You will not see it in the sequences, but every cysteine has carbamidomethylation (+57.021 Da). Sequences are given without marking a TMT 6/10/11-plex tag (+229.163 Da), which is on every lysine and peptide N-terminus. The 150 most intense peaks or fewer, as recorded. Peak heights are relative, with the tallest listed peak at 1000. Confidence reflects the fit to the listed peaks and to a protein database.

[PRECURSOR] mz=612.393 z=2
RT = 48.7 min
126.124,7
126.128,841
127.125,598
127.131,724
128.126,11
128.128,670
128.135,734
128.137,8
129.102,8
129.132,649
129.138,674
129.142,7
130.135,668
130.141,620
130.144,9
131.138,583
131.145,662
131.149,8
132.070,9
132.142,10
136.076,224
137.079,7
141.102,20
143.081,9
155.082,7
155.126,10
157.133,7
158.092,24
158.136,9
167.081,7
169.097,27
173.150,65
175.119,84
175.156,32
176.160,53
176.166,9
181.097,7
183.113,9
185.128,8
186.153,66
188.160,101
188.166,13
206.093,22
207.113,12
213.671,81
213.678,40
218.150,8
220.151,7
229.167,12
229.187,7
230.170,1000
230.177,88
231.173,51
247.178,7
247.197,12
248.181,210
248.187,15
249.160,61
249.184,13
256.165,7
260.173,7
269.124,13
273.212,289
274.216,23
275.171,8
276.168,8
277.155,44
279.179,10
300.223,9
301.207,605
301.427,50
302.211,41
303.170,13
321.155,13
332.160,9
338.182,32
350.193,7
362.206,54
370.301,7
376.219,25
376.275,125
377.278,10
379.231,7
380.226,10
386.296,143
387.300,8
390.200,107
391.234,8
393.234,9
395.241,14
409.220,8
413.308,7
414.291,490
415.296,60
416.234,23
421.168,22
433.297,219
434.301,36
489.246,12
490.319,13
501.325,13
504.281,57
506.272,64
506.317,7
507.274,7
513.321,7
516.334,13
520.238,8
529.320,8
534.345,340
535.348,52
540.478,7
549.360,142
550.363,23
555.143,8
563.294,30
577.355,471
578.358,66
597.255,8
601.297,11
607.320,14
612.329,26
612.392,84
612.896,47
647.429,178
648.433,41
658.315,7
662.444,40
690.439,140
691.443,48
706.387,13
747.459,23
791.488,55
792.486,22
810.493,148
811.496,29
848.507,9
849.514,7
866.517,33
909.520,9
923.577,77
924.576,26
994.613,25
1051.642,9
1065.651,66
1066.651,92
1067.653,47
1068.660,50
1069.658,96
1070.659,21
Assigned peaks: whole tag (230.170); tag reporter (126.128); tag reporter (128.135); tag reporter (127.131); tag reporter (129.138); tag reporter (128.128); tag reporter (130.135); tag reporter (131.145); tag reporter (129.132); tag reporter (130.141); b1 (301.207); tag reporter (127.125); tag reporter (131.138); b2 (414.291); b3 (577.355); y3 (534.345); a1 (273.212); Y immonium (136.076); y2 (433.297); y4 (647.429); y5 (810.493); a2 (386.296); a3 (549.360); b4 (690.439); y1 (376.275); precursor++ (612.392); y6 (923.577); b3 M+1 (578.358); int LY-CO (249.160); b2 M+1 (415.296); b5 (791.488); y3 M+1 (535.348); whole tag M+1 (231.173); b4 M+1 (691.443); precursor++ M+1 (612.896); int LY (277.155); y4 M+1 (648.433); b1 M+1 (302.211); a4 (662.444); y2 M+1 (434.301); y5 M+1 (811.496); y6 M+1 (924.576); a3 M+1 (550.363); a1 M+1 (274.216); b5 M+1 (792.486); y3-H2O (516.334); tag reporter (128.126); y1 M+1 (377.278); b6 (848.507); tag reporter (130.144); tag reporter (131.149); a2 M+1 (387.300); tag reporter (128.137); Y immonium M+1 (137.079); tag reporter (129.142); tag reporter (126.124); b6 M+1 (849.514)
Candidates, best first: {"ALYITGK": "very strong"}
Modifications: only the fixed ones
Matched intensity: 84%
Bond coverage: 6 of 6
Protein match: Intermembrane lipid transfer protein VPS13A (Vps13a, Q5H8C4)
Position in protein: 1110-1116
Taxon: Mus musculus
Neutral mass: 1222.771 Da
Order taken from the database: none

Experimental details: Sample from Mus musculus. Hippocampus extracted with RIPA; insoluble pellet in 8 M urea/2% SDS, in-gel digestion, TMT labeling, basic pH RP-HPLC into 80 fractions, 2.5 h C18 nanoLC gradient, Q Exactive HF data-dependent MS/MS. The digestion used trypsin. Spectra were recorded on Q Exactive HF using HCD fragmentation.